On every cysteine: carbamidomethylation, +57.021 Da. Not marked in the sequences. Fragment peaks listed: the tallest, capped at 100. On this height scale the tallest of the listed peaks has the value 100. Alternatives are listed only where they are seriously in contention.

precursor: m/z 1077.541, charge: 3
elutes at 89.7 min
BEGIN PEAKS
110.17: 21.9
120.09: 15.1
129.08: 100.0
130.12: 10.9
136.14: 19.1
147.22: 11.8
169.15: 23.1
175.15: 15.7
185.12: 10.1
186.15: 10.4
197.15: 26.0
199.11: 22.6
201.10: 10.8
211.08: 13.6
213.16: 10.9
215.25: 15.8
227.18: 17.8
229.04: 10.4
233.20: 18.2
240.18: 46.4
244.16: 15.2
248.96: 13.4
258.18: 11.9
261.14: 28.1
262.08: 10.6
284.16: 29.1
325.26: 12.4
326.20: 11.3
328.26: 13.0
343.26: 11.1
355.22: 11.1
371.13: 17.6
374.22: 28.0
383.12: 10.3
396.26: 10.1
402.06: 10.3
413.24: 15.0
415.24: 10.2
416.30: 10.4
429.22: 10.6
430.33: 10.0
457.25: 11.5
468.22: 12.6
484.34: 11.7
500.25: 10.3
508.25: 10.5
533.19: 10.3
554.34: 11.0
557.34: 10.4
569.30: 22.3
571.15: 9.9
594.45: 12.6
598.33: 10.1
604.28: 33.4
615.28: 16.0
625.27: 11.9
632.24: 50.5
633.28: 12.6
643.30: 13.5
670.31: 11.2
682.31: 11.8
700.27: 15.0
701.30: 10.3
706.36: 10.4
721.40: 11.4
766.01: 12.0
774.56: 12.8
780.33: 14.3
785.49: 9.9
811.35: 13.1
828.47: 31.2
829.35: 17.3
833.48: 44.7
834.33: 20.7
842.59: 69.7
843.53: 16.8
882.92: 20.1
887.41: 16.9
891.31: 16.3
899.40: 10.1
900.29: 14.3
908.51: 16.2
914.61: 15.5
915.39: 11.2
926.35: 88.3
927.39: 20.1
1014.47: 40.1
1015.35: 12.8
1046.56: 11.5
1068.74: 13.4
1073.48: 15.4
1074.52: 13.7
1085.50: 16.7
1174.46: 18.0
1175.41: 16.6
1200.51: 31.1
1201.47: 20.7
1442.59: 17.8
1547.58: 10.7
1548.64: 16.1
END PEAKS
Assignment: DRFNVPVADADLEKLPYITFPEGSE[+14.0157]EHK (confidence 85%)
Formula: C146H220N36O47; Theoretical neutral mass: 3229.5932 Da; Matched intensity: 49%; Cleavages seen: 17 of 27; Neutral mass: 3229.601 Da
Fragment assignments: 284.16 y2 | 413.24 y3 | 643.30 y5 | 700.27 y6 | 829.35 y7 | 926.35 y8 | 1073.48 y9 | 1174.46 y10 | 1547.58 y13 | 774.56 y13++ | 533.19 b4 | 632.24 b5 | 828.47 b7 | 899.40 b8 | 1014.47 b9 | 1085.50 b10 | 1200.51 b11 | 1442.59 b13 | 842.59 b15++ | 129.08 y1-H2O | 625.27 y5-H2O | 682.31 y6-H2O | 615.28 b5-NH3 | 833.48 b15-H2O++ | 244.16 a2 | 604.28 a5 | 811.35 y7-H2O or b7-NH3 | 110.17 H immonium | 120.09 F immonium | 136.14 Y immonium | 633.28 b5 isotope | 927.39 y8 isotope | 1015.35 b9 isotope | 1175.41 y10 isotope | 1201.47 b11 isotope

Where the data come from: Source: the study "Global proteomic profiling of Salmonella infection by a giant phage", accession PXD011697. Organism(s): Salmonella phage SPN3US. Conditions of this sample: material: cells; medium: M9CA medium with glucose. Proteins were proteolysed with trypsin. Acquired on Orbitrap Fusion Lumos. Expect fragment mass errors of up to 0.5 m/z.